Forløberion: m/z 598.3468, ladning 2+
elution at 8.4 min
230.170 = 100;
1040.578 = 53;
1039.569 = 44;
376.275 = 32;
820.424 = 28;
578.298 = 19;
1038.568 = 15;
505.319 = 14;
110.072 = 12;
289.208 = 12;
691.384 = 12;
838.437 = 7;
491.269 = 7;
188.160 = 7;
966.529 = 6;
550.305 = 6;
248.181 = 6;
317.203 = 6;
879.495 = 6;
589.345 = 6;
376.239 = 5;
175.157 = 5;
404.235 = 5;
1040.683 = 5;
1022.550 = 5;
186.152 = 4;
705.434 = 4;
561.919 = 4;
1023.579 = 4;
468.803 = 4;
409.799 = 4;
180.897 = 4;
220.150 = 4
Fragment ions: 376.275 (y1 +K[+229.1629]); 505.319 (y2 +E); 705.434 (y4 +SL); 879.495 (y6 +SS); 317.203 (b1 +[+229.1629]-S); 404.235 (b2 +S); 491.269 (b3 +S); 578.298 (b4 +S); 691.384 (b5 +L); 820.424 (b6 +E); 289.208 (a1); 376.239 (a2); 550.305 (a4); 589.345 (precursor-H2O++); 230.170 (whole tag)
ID: [+229.1629]-SSSSLEK[+229.1629] [0.99]
Mods: a TMT 6/10/11-plex tag on the N-terminus and a TMT 6/10/11-plex tag on K7
Precursor mass error: -5.9 ppm
Explained intensity: 57%
Neutral mass: 1194.679 Da
Stretches of unproven order: none

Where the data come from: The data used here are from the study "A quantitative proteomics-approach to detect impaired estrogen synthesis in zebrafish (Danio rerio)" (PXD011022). Taxon: Danio rerio. The protease used was trypsin. Recorded on Q Exactive.